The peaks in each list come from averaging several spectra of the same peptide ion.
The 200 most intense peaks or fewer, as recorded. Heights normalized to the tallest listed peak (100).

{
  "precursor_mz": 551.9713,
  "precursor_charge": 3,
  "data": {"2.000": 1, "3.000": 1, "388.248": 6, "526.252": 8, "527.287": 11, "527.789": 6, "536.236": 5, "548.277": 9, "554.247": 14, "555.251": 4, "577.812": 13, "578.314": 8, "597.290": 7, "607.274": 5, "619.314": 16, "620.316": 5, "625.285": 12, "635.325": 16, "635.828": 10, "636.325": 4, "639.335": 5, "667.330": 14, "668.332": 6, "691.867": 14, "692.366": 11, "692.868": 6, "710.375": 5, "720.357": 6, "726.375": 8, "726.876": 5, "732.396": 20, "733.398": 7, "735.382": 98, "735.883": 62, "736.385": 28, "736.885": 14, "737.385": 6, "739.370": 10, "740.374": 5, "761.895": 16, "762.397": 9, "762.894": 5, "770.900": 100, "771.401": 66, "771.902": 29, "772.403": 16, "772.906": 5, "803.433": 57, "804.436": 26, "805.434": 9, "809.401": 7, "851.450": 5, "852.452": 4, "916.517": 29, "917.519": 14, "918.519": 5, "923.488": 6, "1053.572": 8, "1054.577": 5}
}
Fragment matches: 388.248 -> y4+, 548.277 -> y5+ +C[Carbamidomethyl], 619.314 -> y6+ +A, 732.396 -> y7+ +L, 803.433 -> y8+ +A, 916.517 -> y9+ +I, 1053.572 -> y10+ +H, 527.287 -> y10++, 577.812 -> y11++ +T, 635.325 -> y12++ +D, 691.867 -> y13++ +L, 735.382 -> y14++ +S, 770.900 -> y15++ +A, 851.450 -> b8+, 726.375 -> y14-H2O++, 761.895 -> y15-H2O++, 720.357 -> b7-H2O+, 527.789 -> y10++ 13C, 578.314 -> y11++ 13C, 620.316 -> y6+ 13C, 635.828 -> y12++ 13C, 636.325 -> y12++ 13C2, 692.366 -> y13++ 13C, 692.868 -> y13++ 13C2, 726.876 -> y14-H2O++ 13C, 733.398 -> y7+ 13C, 735.883 -> y14++ 13C, 736.385 -> y14++ 13C2, 736.885 -> y14++ 13C3, 762.397 -> y15-H2O++ 13C, 762.894 -> y15-H2O++ 13C2, 771.401 -> y15++ 13C, 771.902 -> y15++ 13C2, 772.403 -> y15++ 13C3, 804.436 -> y8+ 13C, 805.434 -> y8+ 13C2, 852.452 -> b8+ 13C, 917.519 -> y9+ 13C, 918.519 -> y9+ 13C2, 1054.577 -> y10+ 13C
Putative peptide: IASLDTHIALAC[Carbamidomethyl]AGLK
ID confidence: 99%
Close rivals: none close
Modified residues: carbamidomethylation on C12 | Share of listed intensity explained: 86%

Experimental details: Biological source: Zea mays. The spectra were recorded with CID fragmentation.